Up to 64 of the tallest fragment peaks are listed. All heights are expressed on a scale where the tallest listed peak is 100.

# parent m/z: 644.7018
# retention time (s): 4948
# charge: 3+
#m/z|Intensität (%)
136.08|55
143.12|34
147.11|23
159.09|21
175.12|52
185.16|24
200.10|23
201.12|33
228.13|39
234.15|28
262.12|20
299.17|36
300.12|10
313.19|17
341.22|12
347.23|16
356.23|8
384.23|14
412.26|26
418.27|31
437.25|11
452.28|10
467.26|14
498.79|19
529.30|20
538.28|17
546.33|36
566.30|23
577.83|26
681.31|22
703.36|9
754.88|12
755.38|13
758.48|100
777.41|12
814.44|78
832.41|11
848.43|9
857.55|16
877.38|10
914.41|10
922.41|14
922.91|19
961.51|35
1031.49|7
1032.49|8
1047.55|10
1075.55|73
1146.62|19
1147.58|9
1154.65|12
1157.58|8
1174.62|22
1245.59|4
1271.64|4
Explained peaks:
y1 +K: 147.11
y2 +S: 234.15
y3 +L: 347.23
y4 +A: 418.27
y5 +Q: 546.33
y7 +IV: 758.48
b2 +LN: 228.13
b7: 814.44
b8 +F: 961.51
b9 +N: 1075.55
b9^2: 538.28
b10 +V: 1174.62
y4-NH3^2: 201.12
y5-NH3: 529.30
a10: 1146.62
int(FN): 262.12
int(VQA): 299.17
int(IVQ): 341.22
int(IVQA): 412.26
Possible sequences:
#1 LNRLTTDFNVIVQALSK	99%
Theoretical neutral mass: 1931.0840 Da; Matched intensity: 53%; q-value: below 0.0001; Neutral mass: 1931.084 Da; Residues the ladder does not order: L1-N2, R3-D7, I11-V12
Further peaks fit a co-eluting peptide: AAGLATMISTMRPDIDNMDEYVR, 4+, precursor 643.31. Ions: y1 175.12, b3 200.10, b4 313.19, b5 384.23, y4 566.30

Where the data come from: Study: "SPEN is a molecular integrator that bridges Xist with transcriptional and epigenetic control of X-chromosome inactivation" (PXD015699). The analysed material came from Mus musculus. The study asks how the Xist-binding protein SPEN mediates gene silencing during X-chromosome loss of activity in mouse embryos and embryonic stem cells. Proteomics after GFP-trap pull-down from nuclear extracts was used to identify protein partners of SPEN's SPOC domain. Proteins were proteolysed with trypsin. Acquired on Q Exactive HF-X with HCD.